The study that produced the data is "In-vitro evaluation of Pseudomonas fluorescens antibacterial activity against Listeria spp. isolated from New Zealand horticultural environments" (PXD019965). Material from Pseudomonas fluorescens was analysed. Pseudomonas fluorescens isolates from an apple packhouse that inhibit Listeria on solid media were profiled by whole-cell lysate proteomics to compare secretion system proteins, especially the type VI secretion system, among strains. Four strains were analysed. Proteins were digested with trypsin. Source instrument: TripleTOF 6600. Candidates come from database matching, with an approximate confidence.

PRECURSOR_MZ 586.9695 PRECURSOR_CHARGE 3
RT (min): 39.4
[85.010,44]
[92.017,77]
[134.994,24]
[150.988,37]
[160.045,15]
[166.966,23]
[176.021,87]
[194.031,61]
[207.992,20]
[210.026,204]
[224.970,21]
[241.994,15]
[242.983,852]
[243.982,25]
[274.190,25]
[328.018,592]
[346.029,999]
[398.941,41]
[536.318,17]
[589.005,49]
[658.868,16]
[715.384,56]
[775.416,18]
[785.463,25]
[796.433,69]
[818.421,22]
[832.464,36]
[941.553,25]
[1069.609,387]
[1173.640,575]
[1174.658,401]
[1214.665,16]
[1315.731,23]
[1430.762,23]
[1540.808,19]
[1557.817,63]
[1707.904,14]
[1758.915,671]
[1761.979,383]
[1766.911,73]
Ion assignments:
941.553 y8
1214.665 y10 +C(cam)I
1315.731 y11 +T
715.384 y12 2+ +N
1557.817 y13 +Q
1540.808 y13-NH3
Sequence: SNQNTC(cam)INQRPLVSK (prob. 0.90)
Chemical formula: C71H123N25O25S
Theoretical neutral mass: 1757.8843 Da
Precursor error: +1.4 ppm
Bonds covered: 5 of 14
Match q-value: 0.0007
Order taken from the database: S1-N2, C6-I7, N8-K15